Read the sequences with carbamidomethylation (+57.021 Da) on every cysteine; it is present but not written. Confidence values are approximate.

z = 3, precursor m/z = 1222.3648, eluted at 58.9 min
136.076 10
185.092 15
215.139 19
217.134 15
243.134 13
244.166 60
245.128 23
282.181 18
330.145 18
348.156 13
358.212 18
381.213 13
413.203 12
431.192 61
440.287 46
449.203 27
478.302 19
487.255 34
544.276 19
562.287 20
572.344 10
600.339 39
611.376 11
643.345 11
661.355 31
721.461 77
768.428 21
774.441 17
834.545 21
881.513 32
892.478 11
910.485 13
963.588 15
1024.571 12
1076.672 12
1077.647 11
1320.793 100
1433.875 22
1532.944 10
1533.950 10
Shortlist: {"EISTPSITVLGSSISVPSYTLVLPFLELPALPVPK": 0.90}
PTMs: none
Calculated monoisotopic mass: 3664.0631 Da
Precursor error: +2.6 ppm
Share of listed intensity explained: 77%
Cleavages seen: 10 of 34
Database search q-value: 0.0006
Measured neutral mass: 3664.073 Da
Order not shown by the fragments: E1-I2, S3-L21, P24-F25, P29-L31, P32-V33, P34-K35
Fragment ions:
imm(Y)	136.076
internal PS	185.092
a2	215.139
internal PF-CO	217.134
b2	243.134
y2	244.166
internal PF	245.128
internal LPA	282.181
internal PSY-H2O	330.145
internal PSY	348.156
internal LPF	358.212
b4-H2O	413.203
y4	440.287
internal PSYT	449.203
internal PALPV	478.302
internal PFLE	487.255
internal PSYTL	562.287
internal PFLEL	600.339
internal PSITVL	611.376
internal PSYTLV	661.355
y7	721.461
y8	834.545
b9-H2O	910.485
y9	963.588
y10	1076.672
y12	1320.793
y13	1433.875
y14	1532.944
y14+i	1533.950

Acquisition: The peptides result from digestion with trypsin. Acquisition instrument: Q Exactive.